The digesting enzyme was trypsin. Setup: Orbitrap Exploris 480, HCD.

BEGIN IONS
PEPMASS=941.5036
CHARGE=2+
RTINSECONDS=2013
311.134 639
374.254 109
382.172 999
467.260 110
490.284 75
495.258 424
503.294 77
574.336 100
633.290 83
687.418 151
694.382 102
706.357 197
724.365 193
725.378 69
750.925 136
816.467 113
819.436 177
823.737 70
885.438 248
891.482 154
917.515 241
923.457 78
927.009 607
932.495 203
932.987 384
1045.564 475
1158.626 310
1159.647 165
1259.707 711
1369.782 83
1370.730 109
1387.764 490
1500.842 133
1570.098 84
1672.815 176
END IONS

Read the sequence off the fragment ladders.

Precursor neutral mass is 1880.993 Da (m/z 941.5036, charge state 2+).

y ladder from the C-terminus, baseline water + proton = 19.018:
y(n) 374.254: +355.236 = an unassigned stretch
y(n) 503.294: +129.040 = E
y(n) 574.336: +71.042 = A
y(n) 687.418: +113.082 = L/I
y(n) 816.467: +129.049 = E
y(n) 917.515: +101.048 = T
y(n) 1045.564: +128.049 = Q
y(n) 1259.707: +214.143 = possibly L/I + T
y(n) 1387.764: +128.057 = Q
y(n) 1500.842: +113.078 = L/I
From the last y ion up to MH+: 381.16 = an unassigned stretch

b ladder, starting at 1.007 for a proton, read from the N-terminus:
b(n) 311.134: +310.127 = possibly F + Y
b(n) 382.172: +71.038 = A
b(n) 495.258: +113.086 = L/I
b(n) 724.365: +229.107 = possibly Q + T

Across the two ladders, b 724.365 to the complement of y 1259.707: 101.06 = T
Across the two ladders, b 724.365 to the complement of y 1045.564: 113.08 = L/I

Combined: [310.127]ALQTLQTELAE[355.236]. These steps give only the mass of each gap. L = Leu or Ile.

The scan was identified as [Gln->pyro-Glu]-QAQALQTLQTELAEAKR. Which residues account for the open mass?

310.127 = [Gln->pyro-Glu]-QAQ (calculated 310.128)
355.236 = AKR (calculated 355.233)
Total: 1880.996 Da calculated, 1880.993 Da from the precursor.

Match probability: 99%
Assignments: [(311.134, "b(3)"), (374.254, "y(3)"), (382.172, "b(4)"), (467.260, "a(5)"), (495.258, "b(5)"), (503.294, "y(4)"), (574.336, "y(5)"), (687.418, "y(6)"), (694.382, "y(12)(2+)"), (706.357, "b(7)-H2O"), (724.365, "b(7)"), (750.925, "y(13)(2+)"), (816.467, "y(7)"), (819.436, "b(8)-H2O"), (917.515, "y(8)"), (932.495, "precursor-H2O(2+)"), (932.987, "precursor-NH3(2+)"), (1045.564, "y(9)"), (1158.626, "y(10)"), (1259.707, "y(11)"), (1370.730, "y(12)-NH3"), (1387.764, "y(12)"), (1500.842, "y(13)")]